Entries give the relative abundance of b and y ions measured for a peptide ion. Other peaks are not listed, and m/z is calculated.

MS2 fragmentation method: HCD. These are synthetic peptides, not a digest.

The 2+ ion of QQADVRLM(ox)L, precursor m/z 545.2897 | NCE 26
```
132.102(100) (y1)
257.124(200) (b2)
279.137(150) (y2)
328.162(40) (b3)
392.221(110) (y3)
417.231(130) (y7++)
443.188(20) (b4)
479.742(130) (b8++)
481.260(20) (y8++)
548.323(580) (y4)
647.391(610) (y5)
762.418(590) (y6)
811.442(10) (b7)
833.455(1000) (y7)
961.514(50) (y8)
```

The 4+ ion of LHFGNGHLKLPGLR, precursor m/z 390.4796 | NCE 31
```
175.119(180) (y1)
221.642(460) (y4++)
251.150(450) (b2)
288.203(60) (y2)
311.871(20) (y8+++)
330.878(10) (y9+++)
335.519(20) (b9+++)
342.232(20) (y6++)
345.224(520) (y3)
382.185(80) (b7++)
398.219(60) (b3)
398.774(20) (y7++)
442.277(1000) (y4)
455.240(10) (b4)
467.303(20) (y8++)
482.609(50) (y13+++)
495.814(50) (y9++)
502.775(110) (b9++)
552.835(40) (y10++)
555.361(170) (y5)
581.346(220) (y11++)
626.305(110) (b6)
654.880(50) (y12++)
683.456(200) (y6)
763.363(70) (b7)
796.540(80) (y7)
```

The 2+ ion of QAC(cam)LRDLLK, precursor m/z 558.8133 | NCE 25
```
147.113(1000) (y1)
260.197(250) (y2)
373.281(500) (y3)
744.346(500) (b6)
857.430(250) (b7)
917.524(250) (y7)
970.514(1000) (b8)
```

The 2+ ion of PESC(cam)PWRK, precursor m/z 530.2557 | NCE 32
```
147.113(90) (y1)
227.103(510) (b2)
293.677(20) (y4++)
303.214(40) (y2)
314.135(160) (b3)
417.208(100) (y6++)
457.203(100) (b7++)
474.165(60) (b4)
481.729(90) (y7++)
489.293(20) (y3)
586.346(470) (y4)
746.377(180) (y5)
833.409(1000) (y6)
962.451(510) (y7)
```

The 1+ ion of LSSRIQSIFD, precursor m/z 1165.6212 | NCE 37
```
201.123(648) (b2)
281.113(519) (y2)
444.257(1000) (b4)
685.399(352) (b6)
772.431(259) (b7)
878.473(241) (y7)
1032.584(333) (b9)
```

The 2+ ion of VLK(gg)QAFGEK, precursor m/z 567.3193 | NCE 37
```
147.113(420) (y1)
213.160(140) (b2)
276.155(80) (y2)
333.177(480) (y3)
455.298(230) (b3)
461.243(190) (y7++)
480.245(580) (y4)
517.785(150) (y8++)
551.282(850) (y5)
679.341(830) (y6)
921.479(1000) (y7)
1034.563(280) (y8)
```

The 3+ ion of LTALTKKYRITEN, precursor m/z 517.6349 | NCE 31
```
133.061(150) (y1)
215.139(190) (b2)
262.103(20) (y2)
286.176(40) (b3)
363.151(20) (y3)
462.251(20) (y7++)
526.298(40) (y8++)
538.335(30) (b9++)
576.822(140) (y9++)
632.336(30) (y5)
633.364(170) (y10++)
645.401(20) (b11++)
668.883(930) (y11++)
709.922(120) (b12++)
719.407(1000) (y12++)
795.400(90) (y6)
923.495(90) (y7)
1051.589(30) (y8)
1152.637(20) (y9)
```

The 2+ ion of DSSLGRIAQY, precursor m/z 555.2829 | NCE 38
```
182.081(690) (y1)
203.066(160) (b2)
290.098(80) (b3)
310.140(50) (y2)
616.305(300) (b6)
650.362(80) (y5)
707.383(1000) (y6)
729.389(100) (b7)
800.426(280) (b8)
820.468(440) (y7)
907.500(500) (y8)
928.485(200) (b9)
```